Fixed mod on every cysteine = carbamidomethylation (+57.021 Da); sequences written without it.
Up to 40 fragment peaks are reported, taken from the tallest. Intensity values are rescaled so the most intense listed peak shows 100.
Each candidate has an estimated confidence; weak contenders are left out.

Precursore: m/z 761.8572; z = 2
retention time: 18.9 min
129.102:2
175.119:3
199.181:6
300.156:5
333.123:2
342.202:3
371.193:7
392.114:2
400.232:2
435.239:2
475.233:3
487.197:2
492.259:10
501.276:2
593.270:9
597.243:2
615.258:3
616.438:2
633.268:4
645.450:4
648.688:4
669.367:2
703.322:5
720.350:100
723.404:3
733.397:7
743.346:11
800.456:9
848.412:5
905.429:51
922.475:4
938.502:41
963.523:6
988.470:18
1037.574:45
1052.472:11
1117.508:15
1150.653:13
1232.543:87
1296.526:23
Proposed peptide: LIDEM(ox)GQPMGPYR - 99%
Molecular formula: C65H103N17O21S2; Monoisotopic mass: 1521.6956 Da; Share of listed intensity explained: 65%; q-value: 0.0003; From protein: PPM-type phosphatase domain-containing protein (PPAR00522_LOCUS8103, A0A7S0YI47); Residues: 313-325; Neutral mass: 1521.700 Da; Stretches of unproven order: P8-M9, P11-Y12
Marked peaks:
y1 175.119
y3 435.239
y4 492.259
y6 720.350
y7 848.412
y8 905.429
y9 1052.472
y11 1296.526
b3 342.202
y4-NH3 475.233
y6-NH3 703.322
y9-CH4SO 988.470
y10-CH4SO 1117.508
y11-CH4SO 1232.543
a2 199.181
int(M(ox)GQ) 333.123
int(DEM(ox)) 392.114

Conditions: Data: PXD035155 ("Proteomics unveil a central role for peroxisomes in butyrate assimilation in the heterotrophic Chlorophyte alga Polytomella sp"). The specimen is from Polytomella sp. SAG 198.80. The sample: strain: SAG 198.80; material: cells; medium: HBP medium with butyrate (1 gC/L); time: exponential growth phase. Proteolytic enzyme: trypsin. Acquisition instrument: Q Exactive HF.